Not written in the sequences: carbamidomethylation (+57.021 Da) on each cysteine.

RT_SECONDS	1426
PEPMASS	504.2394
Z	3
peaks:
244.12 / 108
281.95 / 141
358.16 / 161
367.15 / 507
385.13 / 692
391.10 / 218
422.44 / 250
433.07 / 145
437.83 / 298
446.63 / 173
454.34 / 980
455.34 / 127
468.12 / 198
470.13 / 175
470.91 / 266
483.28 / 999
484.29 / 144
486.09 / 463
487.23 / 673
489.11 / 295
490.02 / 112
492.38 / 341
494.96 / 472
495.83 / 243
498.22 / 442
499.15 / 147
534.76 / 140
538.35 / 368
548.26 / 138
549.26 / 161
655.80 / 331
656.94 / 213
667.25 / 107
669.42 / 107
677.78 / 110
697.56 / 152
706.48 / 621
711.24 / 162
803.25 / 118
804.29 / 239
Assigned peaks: 358.16 is b(7)(2+) | 391.10 is y(3) | 487.23 is b(9)(2+) | 498.22 is precursor-18(3+) | 538.35 is y(4) | 667.25 is y(5) | 677.78 is y(11)(2+) | 706.48 is y(12)(2+)
Interpretation: VGGHHLNEEFSER
Probability: 99%
Monoisotopic mass: 1509.6961 Da; Explained intensity: 23%; Bonds covered: 6 of 12; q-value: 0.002; Order not fixed by the main ion series: G3-N7, S11-R13

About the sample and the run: For digestion, trypsin was used. Fragmentation: CID. Expect fragment mass errors of up to 0.5 m/z.